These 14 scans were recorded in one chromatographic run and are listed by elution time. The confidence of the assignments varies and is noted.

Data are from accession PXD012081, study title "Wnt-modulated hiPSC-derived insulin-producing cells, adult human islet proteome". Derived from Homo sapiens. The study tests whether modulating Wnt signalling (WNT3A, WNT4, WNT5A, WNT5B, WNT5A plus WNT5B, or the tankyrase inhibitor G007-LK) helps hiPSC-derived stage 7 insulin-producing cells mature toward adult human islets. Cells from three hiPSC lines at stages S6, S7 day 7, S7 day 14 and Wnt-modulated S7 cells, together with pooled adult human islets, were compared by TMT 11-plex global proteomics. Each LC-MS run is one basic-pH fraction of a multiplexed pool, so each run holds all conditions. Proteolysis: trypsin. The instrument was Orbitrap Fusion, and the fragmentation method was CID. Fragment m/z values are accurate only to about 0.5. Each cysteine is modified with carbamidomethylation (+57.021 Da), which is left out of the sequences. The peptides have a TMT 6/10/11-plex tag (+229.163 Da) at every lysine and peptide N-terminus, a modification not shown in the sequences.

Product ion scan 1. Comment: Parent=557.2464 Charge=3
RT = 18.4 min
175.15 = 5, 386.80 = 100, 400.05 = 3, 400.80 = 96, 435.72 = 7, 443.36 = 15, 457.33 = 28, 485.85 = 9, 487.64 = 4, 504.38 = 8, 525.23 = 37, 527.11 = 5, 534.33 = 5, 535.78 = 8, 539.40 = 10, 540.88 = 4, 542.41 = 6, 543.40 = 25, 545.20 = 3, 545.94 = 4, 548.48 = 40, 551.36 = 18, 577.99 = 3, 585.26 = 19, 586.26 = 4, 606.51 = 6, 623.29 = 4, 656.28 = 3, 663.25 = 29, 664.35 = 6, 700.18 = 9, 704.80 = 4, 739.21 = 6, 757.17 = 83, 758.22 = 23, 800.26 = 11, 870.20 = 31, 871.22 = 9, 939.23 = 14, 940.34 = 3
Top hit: ESCGHLGDCYSR, 0.99
Precursor mass error: -0.8 ppm
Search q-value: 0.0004
Source protein: BLOC-2 complex member HPS3 (HPS3, Q969F9)
Organism: Homo sapiens
Stretches of unproven order: S2-G4
Annotated peaks:
175.15,y1
400.80,b5 2+
435.72,y7 2+
457.33,b6 2+
485.85,b7 2+
504.38,y8 2+
534.33,b8-H2O 2+
543.40,b8 2+
551.36,precursor-H2O 3+
585.26,y4
586.26,y4 13C
623.29,b9 2+
656.28,y11 2+
663.25,b4
664.35,b4 13C
700.18,y5
704.80,b10 2+
757.17,y6
758.22,y6 13C
800.26,b5
870.20,y7
871.22,y7 13C

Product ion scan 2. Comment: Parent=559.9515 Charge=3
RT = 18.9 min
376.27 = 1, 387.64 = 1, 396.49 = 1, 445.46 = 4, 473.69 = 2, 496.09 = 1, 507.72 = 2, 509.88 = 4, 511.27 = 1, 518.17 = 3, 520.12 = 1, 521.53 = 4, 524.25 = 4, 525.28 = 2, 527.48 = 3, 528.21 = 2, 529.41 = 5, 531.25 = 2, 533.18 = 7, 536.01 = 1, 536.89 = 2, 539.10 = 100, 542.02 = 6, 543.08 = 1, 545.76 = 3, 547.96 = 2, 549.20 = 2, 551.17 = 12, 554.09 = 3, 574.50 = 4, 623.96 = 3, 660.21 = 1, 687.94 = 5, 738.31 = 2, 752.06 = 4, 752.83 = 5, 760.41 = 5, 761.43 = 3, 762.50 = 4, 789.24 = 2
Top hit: YQPRDEEVQER, 0.90
Precursor mass error: +0.3 ppm
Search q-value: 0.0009
Source protein: Decapping and exoribonuclease protein (DXO, O77932)
Organism: Homo sapiens
Stretches of unproven order: Y1-D5, E10-R11
Annotated peaks:
445.46,b5 2+
509.88,b6 2+
574.50,b7 2+
623.96,b8 2+
687.94,b9 2+

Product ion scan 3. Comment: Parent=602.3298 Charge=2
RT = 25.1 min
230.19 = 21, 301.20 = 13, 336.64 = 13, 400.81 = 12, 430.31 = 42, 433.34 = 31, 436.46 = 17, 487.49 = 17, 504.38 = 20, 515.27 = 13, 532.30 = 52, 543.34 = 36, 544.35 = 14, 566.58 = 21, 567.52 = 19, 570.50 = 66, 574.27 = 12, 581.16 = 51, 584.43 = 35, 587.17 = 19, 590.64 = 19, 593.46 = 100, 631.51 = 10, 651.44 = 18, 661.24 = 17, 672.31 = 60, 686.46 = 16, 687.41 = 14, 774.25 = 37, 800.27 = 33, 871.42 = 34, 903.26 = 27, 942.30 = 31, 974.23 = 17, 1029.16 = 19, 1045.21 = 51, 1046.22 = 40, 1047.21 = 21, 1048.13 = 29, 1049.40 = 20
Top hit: AEIEQAASR, 0.99
Precursor mass error: -0.6 ppm
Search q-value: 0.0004
Source protein: Thioredoxin domain-containing protein 11 (TXNDC11, Q6PKC3)
Organism: Homo sapiens
Stretches of unproven order: S8-R9
Annotated peaks:
301.20,b1
430.31,b2
515.27,a3
532.30,y5
543.34,b3
544.35,b3 13C
593.46,precursor-H2O 2+
661.24,y6
672.31,b4
774.25,y7
800.27,b5
871.42,b6
903.26,y8
942.30,b7

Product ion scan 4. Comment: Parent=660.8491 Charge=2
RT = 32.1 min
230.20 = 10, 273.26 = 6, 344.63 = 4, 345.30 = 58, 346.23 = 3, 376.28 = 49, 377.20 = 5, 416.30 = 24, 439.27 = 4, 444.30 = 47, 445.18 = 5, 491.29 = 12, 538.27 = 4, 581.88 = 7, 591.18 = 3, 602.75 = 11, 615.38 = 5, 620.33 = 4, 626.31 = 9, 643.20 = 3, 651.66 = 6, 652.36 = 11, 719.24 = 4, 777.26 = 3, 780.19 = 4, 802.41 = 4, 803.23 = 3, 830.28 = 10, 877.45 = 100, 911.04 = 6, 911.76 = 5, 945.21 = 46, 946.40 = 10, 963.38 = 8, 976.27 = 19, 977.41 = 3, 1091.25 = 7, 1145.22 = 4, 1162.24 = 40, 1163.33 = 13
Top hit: DVPCEDK, 0.99
Precursor mass error: +3.0 ppm
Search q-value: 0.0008
Source protein: Lithostathine-1-alpha (REG1A, P05451)
Organism: Homo sapiens
Stretches of unproven order: none
Annotated peaks:
345.30,b1
376.28,y1
377.20,y1 13C
416.30,a2
439.27,y5 2+
444.30,b2
445.18,b2 13C
491.29,y2
620.33,y3
780.19,y4
802.41,a5
830.28,b5
877.45,y5
945.21,b6
946.40,b6 13C
976.27,y6
977.41,y6 13C

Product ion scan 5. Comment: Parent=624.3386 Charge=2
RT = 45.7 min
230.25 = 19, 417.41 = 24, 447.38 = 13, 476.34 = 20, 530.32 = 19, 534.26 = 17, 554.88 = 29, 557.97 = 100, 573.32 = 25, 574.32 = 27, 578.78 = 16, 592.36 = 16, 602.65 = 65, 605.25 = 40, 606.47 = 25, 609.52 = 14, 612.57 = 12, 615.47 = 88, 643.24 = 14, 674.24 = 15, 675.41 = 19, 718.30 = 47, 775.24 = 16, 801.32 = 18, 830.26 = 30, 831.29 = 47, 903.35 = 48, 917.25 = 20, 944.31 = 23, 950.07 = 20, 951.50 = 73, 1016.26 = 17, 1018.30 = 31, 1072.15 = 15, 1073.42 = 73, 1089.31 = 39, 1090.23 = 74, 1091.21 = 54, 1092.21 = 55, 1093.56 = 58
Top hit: GCSALGQLGR, 0.99
Precursor mass error: -2.3 ppm
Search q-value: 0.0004
Source protein: Mitochondrial dynamics protein MID49 (MIEF2, Q96C03)
Organism: Homo sapiens
Stretches of unproven order: G1-C2
Annotated peaks:
447.38,b2
530.32,y5
534.26,b3
605.25,b4
615.47,precursor-H2O 2+
643.24,y6
718.30,b5
775.24,b6
801.32,y8
903.35,b7
944.31,y9-NH3
1016.26,b8
1073.42,b9

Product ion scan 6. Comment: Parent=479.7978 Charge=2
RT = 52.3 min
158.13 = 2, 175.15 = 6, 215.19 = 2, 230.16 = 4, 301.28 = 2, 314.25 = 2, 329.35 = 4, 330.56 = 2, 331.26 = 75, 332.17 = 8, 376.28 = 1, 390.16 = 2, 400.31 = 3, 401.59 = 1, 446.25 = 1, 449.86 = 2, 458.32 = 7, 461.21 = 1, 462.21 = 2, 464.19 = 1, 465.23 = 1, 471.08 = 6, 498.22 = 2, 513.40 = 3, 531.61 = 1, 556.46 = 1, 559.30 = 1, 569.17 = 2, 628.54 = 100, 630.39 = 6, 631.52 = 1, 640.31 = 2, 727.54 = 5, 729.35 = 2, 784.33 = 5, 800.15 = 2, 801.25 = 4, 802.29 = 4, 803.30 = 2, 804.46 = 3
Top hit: VALDVGR, 0.99
Precursor mass error: +0.0 ppm
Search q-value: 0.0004
Source protein: DNA polymerase subunit gamma-2 (POLG2, Q9UHN1)
Organism: Homo sapiens
Stretches of unproven order: none
Annotated peaks:
158.13,y1-NH3
175.15,y1
301.28,a1
314.25,y3-NH3
329.35,b1
331.26,y3
400.31,b2
513.40,b3
628.54,b4
630.39,y6
631.52,y6 13C
727.54,b5

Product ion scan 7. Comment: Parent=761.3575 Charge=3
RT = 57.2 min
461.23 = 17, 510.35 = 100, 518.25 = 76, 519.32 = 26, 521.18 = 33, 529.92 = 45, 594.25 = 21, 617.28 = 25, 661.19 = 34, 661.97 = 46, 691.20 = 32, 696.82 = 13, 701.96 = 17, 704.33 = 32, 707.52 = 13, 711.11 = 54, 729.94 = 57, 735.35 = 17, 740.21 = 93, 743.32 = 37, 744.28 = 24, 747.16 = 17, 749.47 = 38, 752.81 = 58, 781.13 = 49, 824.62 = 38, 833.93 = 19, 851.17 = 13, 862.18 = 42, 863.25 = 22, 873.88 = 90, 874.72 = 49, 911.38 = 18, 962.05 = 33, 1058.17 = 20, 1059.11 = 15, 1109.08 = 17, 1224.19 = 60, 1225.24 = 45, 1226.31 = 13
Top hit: SPNYCEEDPVTGSVGTQGR, 0.99
Precursor mass error: +1.0 ppm
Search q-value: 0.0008
Source protein: Protein Wnt-7a (WNT7A, O00755)
Organism: Homo sapiens
Stretches of unproven order: S1-Y4, E6-D8, T11-G12, Q17-R19
Annotated peaks:
461.23,y4
518.25,y5
519.32,y5 13C
529.92,y11 2+
617.28,y6
661.19,b9 2+
691.20,b4
701.96,b10-H2O 2+
704.33,y7
707.52,y14-H2O 2+
711.11,b10 2+
851.17,b5
862.18,y9
863.25,y9 13C
873.88,b14-H2O 2+
911.38,b15 2+
962.05,b16 2+

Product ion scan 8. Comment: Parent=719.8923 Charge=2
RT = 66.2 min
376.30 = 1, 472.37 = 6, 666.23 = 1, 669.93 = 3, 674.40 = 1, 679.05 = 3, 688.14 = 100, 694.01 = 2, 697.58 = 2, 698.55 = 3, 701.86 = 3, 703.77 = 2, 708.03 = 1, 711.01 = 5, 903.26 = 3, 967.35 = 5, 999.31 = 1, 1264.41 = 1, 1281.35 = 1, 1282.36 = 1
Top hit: STM(+15.99)TVSDAILR, 0.90
Precursor mass error: +0.0 ppm
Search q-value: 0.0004
Source protein: Sorting nexin-11 (SNX11, Q9Y5W9)
Organism: Homo sapiens
Stretches of unproven order: S1-T4, V5-D7, A8-R11
Annotated peaks:
472.37,y4
666.23,b4
711.01,precursor-H2O 2+
967.35,b7

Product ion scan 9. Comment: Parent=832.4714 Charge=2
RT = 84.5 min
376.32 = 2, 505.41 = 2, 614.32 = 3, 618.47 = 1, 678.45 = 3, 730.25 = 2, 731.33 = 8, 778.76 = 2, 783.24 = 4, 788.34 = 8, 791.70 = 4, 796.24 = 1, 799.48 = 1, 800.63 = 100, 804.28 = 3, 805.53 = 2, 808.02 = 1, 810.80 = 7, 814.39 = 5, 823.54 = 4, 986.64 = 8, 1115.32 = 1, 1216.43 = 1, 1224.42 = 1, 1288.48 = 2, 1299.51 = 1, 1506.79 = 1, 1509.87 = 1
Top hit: AM(+15.99)TEPSALIEK, 0.90
Precursor mass error: +0.9 ppm
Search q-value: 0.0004
Source protein: Microtubule-associated protein 2 (MAP2, P11137)
Organism: Homo sapiens
Stretches of unproven order: A1-E4, P5-A7
Annotated peaks:
376.32,y1
505.41,y2
618.47,y3
678.45,b4
731.33,y4
823.54,precursor-H2O 2+
986.64,y7

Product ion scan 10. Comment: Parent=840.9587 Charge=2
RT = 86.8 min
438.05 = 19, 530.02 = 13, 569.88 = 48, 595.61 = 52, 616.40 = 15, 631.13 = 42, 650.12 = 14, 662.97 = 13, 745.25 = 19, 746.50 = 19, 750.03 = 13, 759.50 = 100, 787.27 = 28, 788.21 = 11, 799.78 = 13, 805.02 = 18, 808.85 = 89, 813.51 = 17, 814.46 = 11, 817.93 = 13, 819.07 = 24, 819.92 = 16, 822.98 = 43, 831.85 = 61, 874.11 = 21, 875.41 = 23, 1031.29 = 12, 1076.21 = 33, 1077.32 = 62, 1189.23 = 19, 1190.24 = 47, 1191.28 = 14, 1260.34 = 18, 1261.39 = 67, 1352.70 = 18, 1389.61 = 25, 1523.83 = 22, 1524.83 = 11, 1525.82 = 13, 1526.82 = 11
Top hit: GAYEASLVAASTGVR, 0.50
Annotated peaks:
650.12,b4
831.85,precursor-H2O 2+
1389.61,b13-H2O

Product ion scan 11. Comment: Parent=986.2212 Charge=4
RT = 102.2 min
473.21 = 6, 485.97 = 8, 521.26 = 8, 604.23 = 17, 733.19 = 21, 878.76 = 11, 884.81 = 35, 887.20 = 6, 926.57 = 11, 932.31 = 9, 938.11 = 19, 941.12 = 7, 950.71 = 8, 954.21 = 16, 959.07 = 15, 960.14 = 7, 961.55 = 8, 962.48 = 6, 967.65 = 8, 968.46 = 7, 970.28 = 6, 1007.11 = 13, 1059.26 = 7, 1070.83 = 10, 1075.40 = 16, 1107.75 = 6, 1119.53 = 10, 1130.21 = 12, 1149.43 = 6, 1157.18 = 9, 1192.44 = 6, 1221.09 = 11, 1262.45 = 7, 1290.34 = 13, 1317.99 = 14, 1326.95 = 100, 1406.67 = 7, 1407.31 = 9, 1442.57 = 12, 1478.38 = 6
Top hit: DGSDEPGTAACPNGSFHCTNTGYKPLYIPSNR, 0.90
Precursor mass error: +1.1 ppm
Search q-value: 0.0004
Source protein: Glucosidase 2 subunit beta (PRKCSH, P14314)
Organism: Homo sapiens
Stretches of unproven order: D1-D4, P6-G7, T8-A9, P12-N13, C18-Y27, P29-R32
Annotated peaks:
473.21,y4
604.23,b4
733.19,b5
884.81,y21 3+
887.20,b7
938.11,y22 3+
970.28,b8-H2O
1007.11,y15 2+
1059.26,b9
1075.40,y16 2+
1119.53,b27 3+
1130.21,b10
1149.43,y17 2+
1157.18,b28 3+
1192.44,y18 2+
1221.09,y19 2+
1262.45,a11
1290.34,b11
1317.99,y21-NH3 2+ or y21-H2O 2+
1326.95,y21 2+
1406.67,y22 2+
1442.57,y23 2+

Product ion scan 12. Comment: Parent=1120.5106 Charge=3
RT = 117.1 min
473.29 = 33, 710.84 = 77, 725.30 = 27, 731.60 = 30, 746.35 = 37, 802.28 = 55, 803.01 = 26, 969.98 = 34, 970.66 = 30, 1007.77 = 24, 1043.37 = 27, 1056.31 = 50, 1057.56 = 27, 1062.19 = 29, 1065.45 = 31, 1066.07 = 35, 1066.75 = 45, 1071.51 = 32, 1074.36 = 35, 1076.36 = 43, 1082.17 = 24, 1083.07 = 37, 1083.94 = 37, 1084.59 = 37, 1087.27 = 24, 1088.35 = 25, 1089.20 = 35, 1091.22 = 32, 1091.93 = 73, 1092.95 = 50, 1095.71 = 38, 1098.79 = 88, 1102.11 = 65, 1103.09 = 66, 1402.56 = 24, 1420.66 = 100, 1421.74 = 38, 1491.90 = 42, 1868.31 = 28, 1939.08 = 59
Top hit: SPEMSM(+15.99)QEDCISDIAPMQTDEQTNK, 0.30 / SPEM(+15.99)SMQEDCISDIAPMQTDEQTNK, 0.30
Annotated peaks (first sequence):
710.84,y10 2+
746.35,y11 2+
803.01,y12 2+
970.66,b15 2+
1084.59,b17 2+
1402.56,y10-H2O
1420.66,y10
1421.74,y10 13C
1491.90,y11

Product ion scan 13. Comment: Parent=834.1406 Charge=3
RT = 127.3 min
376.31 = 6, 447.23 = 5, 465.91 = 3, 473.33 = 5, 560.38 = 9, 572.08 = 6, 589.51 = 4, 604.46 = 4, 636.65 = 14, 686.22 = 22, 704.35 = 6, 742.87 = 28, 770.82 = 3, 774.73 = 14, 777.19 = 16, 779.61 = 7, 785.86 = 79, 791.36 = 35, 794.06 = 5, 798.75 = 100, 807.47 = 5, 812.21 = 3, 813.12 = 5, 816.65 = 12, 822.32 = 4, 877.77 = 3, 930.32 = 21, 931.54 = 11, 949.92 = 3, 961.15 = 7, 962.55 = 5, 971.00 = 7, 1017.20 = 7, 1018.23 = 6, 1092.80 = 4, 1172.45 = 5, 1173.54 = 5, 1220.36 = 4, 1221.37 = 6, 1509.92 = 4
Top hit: SPEKIEEVLSPEGSPSK, 0.99
Precursor mass error: -1.6 ppm
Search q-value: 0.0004
Source protein: Gamma-adducin (ADD3, Q9UEY8)
Organism: Homo sapiens
Stretches of unproven order: P2-E6, V8-L9, P11-E12, G13-S14, P15-S16
Annotated peaks:
376.31,y1
465.91,y7 2+
560.38,y3
572.08,b6 2+
636.65,b7 2+
686.22,b8 2+ or y5-H2O
704.35,y5
742.87,b9 2+
777.19,b10-H2O 2+
785.86,b10 2+
930.32,y7
1092.80,y16 2+

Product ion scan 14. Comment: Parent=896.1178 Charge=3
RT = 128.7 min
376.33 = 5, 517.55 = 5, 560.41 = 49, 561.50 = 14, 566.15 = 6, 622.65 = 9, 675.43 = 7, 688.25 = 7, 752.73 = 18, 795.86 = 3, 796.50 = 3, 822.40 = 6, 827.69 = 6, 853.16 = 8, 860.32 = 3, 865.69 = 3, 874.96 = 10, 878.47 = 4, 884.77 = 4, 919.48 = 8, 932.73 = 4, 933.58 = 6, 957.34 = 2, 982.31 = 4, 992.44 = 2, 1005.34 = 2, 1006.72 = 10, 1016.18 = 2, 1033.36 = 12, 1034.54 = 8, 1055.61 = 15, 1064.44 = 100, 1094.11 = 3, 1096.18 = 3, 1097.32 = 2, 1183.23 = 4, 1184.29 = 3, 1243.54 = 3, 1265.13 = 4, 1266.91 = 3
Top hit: YREANGLPIMESNCFDPSK, 0.99
Precursor mass error: +0.7 ppm
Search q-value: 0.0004
Source protein: NADH dehydrogenase [ubiquinone] 1 beta subcomplex subunit 11, mitochondrial (NDUFB11, Q9NX14)
Organism: Homo sapiens
Stretches of unproven order: Y1-L7, P8-I9, M10-E11, P17-S18
Annotated peaks:
376.33,y1
560.41,y3
561.50,y3 13C
622.65,b9 2+
675.43,y4
752.73,b11 2+
795.86,b12 2+
822.40,y5
827.69,y12 2+
853.16,b13 2+
874.96,y13-H2O 2+
982.31,y6
1006.72,b15 2+
1033.36,b7
1034.54,b7 13C
1064.44,b16 2+
1243.54,b9